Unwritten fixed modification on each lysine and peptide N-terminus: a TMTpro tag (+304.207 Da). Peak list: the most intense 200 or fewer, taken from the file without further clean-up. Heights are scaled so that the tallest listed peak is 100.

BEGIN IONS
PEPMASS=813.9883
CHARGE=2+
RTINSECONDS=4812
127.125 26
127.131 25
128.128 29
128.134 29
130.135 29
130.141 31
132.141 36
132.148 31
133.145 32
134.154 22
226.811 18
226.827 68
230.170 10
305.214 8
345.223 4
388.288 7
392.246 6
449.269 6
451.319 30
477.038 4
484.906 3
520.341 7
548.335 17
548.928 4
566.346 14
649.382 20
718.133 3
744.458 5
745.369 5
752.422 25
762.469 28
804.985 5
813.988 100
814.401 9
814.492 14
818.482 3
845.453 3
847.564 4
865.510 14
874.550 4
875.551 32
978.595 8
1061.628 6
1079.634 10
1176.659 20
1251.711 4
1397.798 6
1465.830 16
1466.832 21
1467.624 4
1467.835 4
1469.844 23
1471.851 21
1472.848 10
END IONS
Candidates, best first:
- SGVTLLWDK [99%]
Modified residues: only the fixed ones
Error: -1.1 ppm
Share of listed intensity explained: 72%
Cleavages seen: 8 of 8
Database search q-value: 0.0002
Source protein: DNA 3'-5' helicase (Bd3139, Q6MIL6)
Residues: 748-756
Species: Bdellovibrio bacteriovorus
Order not fixed by the main ion series: none
Fragment annotation: 451.319 y1; 566.346 y2; 752.422 y3; 865.510 y4; 978.595 y5; 1079.634 y6; 392.246 b1; 449.269 b2; 548.335 b3; 649.382 b4; 762.469 b5; 875.551 b6; 1061.628 b7; 1176.659 b8; 744.458 b5-H2O; 520.341 a3; 804.985 prec-H2O²⁺; 813.988 prec²⁺; 305.214 tag ion; 127.125 tag reporter; 127.131 tag reporter; 128.128 tag reporter; 128.134 tag reporter; 130.135 tag reporter; 130.141 tag reporter; 132.141 tag reporter; 132.148 tag reporter; 133.145 tag reporter; 134.154 tag reporter; 814.492 prec²⁺ M+1

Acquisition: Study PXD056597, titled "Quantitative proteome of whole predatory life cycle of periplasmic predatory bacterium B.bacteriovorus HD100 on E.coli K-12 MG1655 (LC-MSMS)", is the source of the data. The sample is from Bdellovibrio bacteriovorus HD100. Sample details: strain: HD100 and K-12 MG1655; material: cell pellet; genotype: wild type; medium: Ca/HEPES buffer. For digestion, trypsin was used. MS used: Orbitrap Fusion Lumos.